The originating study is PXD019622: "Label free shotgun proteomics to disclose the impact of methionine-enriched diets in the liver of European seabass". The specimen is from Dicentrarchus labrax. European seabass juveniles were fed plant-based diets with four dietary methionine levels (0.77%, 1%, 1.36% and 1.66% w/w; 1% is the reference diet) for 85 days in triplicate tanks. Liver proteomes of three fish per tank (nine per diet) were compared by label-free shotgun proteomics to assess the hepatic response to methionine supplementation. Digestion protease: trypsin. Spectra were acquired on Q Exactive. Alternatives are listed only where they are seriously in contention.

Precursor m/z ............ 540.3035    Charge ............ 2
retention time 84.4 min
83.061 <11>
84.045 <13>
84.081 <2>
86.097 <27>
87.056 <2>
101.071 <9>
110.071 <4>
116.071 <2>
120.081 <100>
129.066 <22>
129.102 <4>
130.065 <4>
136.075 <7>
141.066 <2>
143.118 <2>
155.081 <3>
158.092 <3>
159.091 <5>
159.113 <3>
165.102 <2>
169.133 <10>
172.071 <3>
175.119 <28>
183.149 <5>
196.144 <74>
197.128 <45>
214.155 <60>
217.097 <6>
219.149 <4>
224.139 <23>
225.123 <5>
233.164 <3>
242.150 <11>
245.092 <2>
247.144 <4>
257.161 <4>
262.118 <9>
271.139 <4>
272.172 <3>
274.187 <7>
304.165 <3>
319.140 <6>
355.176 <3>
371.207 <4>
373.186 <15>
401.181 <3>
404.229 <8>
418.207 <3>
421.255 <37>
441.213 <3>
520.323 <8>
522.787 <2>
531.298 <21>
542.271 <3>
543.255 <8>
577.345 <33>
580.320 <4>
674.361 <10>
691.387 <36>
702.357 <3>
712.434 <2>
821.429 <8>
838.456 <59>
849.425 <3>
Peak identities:
175.12  y1+
274.19  y2+
421.26  y3+
520.32  y4+
577.35  y5+
691.39  y6+
838.46  y7+
242.15  b2+
158.09  y1-NH3+
257.16  y2-NH3+
404.23  y3-NH3+
674.36  y6-NH3+
821.43  y7-NH3+
224.14  b2-H2O+
225.12  b2-NH3+
371.21  b3-H2O+
542.27  b5-H2O+
543.26  b5-NH3+
101.07  a1+
214.16  a2+
531.30  parent-H2O++
172.07  internal NG
219.15  internal VF-CO
247.14  internal VF
262.12  internal FN
271.14  internal NGV
304.17  internal GVF
319.14  internal FNG
418.21  internal FNGV
84.05  Q-NH3 immonium
86.10  L/I immonium
87.06  N immonium
120.08  F immonium
Call: QIFNGVFVR
Chance of being right: 0.99
Chemical formula: C51H78N14O12
Monoisotopic mass: 1078.5924 Da
Error: +0.1 ppm
Bonds covered: 7 of 8
From protein: Large ribosomal subunit protein uL30 (RL7, E6ZIM6)
Residues: 113-121
Organism: Dicentrarchus labrax